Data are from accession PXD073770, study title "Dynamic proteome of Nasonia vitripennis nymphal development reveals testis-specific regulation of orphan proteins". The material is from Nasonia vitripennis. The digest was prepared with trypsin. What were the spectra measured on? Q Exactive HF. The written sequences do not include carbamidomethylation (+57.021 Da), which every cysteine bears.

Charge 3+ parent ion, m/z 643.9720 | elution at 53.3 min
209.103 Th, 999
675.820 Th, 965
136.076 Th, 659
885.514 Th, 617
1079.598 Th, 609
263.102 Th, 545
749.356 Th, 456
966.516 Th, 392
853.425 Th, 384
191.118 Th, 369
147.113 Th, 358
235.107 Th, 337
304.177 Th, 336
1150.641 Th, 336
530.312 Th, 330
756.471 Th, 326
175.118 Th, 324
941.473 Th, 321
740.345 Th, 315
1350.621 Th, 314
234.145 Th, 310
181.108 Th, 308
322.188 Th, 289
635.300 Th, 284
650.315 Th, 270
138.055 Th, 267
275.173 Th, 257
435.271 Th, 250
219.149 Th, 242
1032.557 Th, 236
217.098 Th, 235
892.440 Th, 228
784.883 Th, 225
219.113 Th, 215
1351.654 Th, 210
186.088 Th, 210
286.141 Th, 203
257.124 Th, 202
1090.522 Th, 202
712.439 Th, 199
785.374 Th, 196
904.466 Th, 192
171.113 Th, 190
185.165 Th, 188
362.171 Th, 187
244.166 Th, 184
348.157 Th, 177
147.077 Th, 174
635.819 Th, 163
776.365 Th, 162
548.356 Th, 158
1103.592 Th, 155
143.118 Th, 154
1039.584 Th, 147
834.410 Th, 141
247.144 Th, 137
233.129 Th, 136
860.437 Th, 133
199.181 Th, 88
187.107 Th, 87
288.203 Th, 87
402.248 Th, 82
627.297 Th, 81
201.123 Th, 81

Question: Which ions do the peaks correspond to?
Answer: y1 = 147.113, y2 = 234.145, y6 = 776.365, y7 = 904.466, y9 = 1090.522, y10(2+) = 627.297, y11 = 1350.621, y11(2+) = 675.820, y12(2+) = 749.356, y13(2+) = 784.883, y14(2+) = 834.410, b2 = 263.102, b3 = 362.171, y12-H2O(2+) = 740.345, a2 = 235.107, int. DVA = 286.141, immonium Y = 136.076

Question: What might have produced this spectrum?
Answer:
#1 FDVAFPYGEKHEEFSK, 99%
Probable co-eluting peptide: ANAM(ox)EIIQNIR [z=2] - y1 = 175.118, b2 = 186.088, b3 = 257.124, y2 = 288.203, y3 = 402.248, y6 = 756.471, y7 = 885.514, y8 = 1032.557, y9 = 1103.592